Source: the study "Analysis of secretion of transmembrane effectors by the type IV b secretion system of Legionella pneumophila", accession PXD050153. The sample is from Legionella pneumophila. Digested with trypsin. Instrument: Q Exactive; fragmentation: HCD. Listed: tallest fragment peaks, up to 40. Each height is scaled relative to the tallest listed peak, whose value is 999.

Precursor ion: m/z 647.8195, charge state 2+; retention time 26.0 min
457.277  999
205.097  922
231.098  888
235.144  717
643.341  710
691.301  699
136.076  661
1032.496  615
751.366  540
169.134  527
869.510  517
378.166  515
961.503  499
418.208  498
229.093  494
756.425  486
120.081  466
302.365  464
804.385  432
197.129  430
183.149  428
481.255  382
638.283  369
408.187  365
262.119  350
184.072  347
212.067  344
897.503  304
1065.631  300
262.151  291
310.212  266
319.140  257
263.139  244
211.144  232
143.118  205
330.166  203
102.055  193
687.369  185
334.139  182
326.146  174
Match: FGEPILSQEM[Oxidation]K
How sure: likely, 80%
Assigned peaks: 102.055 immonium E, 120.081 immonium F, 205.097 b2, 334.139 b3, 481.255 y8^2, 638.283 y5, 687.369 y6-64, 751.366 y6, 897.503 y8-64, 961.503 y8
Likely also present: YVDLIANEDSR, charge 2, m/z 647.82; its peaks: 262.151 y2, 263.139 b2, 378.166 b3, 691.301 y6, 804.385 y7, 1032.496 y9